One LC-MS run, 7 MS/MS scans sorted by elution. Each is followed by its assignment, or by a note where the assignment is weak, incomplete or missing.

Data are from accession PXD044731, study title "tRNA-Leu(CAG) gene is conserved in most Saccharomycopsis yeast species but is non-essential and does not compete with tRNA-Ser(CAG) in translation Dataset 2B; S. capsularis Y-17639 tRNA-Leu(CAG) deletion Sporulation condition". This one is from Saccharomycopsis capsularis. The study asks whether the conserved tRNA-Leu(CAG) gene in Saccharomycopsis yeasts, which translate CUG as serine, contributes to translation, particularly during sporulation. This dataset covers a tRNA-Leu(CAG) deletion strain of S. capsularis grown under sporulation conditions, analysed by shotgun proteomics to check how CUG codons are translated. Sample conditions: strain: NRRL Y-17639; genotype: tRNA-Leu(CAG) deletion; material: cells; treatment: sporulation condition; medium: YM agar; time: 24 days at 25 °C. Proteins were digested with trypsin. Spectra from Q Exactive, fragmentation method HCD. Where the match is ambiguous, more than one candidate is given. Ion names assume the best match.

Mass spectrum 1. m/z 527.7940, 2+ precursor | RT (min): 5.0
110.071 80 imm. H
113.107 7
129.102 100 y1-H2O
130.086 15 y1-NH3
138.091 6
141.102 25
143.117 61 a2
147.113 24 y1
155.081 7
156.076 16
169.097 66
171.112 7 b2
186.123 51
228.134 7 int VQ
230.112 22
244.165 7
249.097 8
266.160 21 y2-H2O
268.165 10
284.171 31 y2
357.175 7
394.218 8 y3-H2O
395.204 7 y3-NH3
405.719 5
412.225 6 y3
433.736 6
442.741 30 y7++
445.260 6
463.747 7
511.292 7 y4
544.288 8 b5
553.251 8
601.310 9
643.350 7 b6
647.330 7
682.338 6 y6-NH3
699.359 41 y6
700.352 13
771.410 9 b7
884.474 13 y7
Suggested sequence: AVK(cam)GMVQHK
Confidence in the match: 75%

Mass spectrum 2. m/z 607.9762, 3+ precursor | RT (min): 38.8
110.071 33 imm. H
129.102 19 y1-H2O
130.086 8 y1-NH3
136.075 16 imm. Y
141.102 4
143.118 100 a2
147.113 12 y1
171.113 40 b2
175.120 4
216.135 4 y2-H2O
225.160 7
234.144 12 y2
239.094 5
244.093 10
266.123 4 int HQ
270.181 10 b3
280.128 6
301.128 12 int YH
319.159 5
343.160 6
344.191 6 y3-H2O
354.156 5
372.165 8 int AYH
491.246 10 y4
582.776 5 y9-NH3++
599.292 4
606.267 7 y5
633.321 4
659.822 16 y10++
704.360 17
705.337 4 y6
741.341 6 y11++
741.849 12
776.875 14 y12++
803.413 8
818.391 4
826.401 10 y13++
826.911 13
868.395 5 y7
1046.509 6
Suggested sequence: GLVAYHQK(cam)YVDEQSK
Confidence in the match: 60%
Close rivals: GLVAYH(cam)QKYVDEQSK [15%]

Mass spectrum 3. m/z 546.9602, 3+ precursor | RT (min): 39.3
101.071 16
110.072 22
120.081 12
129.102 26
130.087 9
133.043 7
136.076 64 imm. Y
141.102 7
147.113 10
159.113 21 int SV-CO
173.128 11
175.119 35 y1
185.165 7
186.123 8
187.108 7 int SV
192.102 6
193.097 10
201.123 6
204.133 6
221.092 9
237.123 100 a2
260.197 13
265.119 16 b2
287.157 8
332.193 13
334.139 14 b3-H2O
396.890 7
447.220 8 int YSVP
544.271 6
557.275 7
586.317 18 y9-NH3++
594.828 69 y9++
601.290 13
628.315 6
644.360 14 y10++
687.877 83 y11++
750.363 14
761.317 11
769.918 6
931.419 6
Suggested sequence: TYSVPK(cam)RPYESVR
Confidence in the match: 35%

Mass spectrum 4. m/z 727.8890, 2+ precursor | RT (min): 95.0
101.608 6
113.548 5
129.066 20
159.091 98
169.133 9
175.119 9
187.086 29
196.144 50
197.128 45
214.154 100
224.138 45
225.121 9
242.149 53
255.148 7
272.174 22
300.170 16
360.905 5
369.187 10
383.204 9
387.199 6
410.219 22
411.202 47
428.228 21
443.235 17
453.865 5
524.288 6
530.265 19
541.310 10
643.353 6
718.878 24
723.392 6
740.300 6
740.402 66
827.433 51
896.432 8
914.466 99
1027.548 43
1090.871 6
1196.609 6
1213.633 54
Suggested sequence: unassigned

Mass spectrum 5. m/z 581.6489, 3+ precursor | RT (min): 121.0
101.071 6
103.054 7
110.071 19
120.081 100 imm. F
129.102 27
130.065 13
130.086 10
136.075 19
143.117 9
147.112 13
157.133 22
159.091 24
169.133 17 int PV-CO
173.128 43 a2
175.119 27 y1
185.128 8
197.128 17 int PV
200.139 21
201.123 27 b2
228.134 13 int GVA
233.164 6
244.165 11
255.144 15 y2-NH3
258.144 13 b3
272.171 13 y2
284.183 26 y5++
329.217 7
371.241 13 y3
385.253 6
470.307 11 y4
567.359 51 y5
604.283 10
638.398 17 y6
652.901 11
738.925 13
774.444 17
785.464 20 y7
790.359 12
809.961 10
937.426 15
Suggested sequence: SLGVAMEGNVFAPVVPR
Confidence in the match: 99%

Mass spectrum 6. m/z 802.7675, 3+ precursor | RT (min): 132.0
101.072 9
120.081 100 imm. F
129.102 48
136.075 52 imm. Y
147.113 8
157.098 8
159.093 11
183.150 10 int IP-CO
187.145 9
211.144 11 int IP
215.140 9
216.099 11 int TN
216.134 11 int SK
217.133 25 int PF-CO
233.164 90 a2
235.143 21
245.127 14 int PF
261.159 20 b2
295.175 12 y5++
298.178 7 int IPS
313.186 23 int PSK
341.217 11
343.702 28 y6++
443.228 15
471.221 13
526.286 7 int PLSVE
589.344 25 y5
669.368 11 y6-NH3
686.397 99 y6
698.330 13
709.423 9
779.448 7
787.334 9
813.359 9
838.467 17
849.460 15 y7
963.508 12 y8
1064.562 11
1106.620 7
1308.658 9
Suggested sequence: FIPSKPLSVEPFTNYPPLGRF
Confidence in the match: 90%

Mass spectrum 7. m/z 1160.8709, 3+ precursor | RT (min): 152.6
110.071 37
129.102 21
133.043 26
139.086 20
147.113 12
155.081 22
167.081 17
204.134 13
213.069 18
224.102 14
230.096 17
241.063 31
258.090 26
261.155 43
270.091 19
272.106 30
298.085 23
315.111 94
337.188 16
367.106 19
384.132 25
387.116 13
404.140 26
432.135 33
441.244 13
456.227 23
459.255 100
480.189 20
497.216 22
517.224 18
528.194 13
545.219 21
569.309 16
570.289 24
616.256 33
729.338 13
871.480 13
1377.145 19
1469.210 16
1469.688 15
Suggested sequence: none found